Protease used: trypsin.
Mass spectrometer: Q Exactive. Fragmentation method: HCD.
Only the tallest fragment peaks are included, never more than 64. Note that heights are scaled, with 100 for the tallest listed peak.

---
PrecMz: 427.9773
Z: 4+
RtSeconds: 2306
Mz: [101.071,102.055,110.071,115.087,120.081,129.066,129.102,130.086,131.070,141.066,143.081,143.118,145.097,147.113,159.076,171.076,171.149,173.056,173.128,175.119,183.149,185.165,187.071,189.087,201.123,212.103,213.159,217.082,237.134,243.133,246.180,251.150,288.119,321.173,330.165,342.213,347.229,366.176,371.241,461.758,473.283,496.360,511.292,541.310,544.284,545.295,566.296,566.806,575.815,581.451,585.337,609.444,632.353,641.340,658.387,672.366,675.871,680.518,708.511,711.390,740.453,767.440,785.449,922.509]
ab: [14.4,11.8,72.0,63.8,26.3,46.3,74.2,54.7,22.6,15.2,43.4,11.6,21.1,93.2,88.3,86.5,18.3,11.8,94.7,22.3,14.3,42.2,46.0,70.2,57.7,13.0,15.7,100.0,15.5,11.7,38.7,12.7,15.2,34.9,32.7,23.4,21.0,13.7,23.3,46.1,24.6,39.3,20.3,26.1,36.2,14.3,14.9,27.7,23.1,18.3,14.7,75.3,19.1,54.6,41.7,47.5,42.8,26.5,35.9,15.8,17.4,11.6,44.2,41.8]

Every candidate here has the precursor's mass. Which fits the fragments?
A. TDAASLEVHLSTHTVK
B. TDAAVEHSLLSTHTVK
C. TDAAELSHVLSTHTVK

Option A. Ion matches (b and y): 15 for A, 10 for B and 11 for C.

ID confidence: near certain
Fragment annotation:
147.11	y1
246.18	y2
347.23	y3
585.34	y5
672.37	y6
785.45	y7
922.51	y8
461.76	y8^2
511.29	y9^2
575.82	y10^2
632.35	y11^2
675.87	y12^2
711.39	y13^2
217.08	b2
288.12	b3
129.10	y1-H2O
130.09	y1-NH3
767.44	y7-H2O
566.81	y10-H2O^2
189.09	a2
330.17	internal-SLE
366.18	internal-EVH
102.06	imm E
110.07	imm H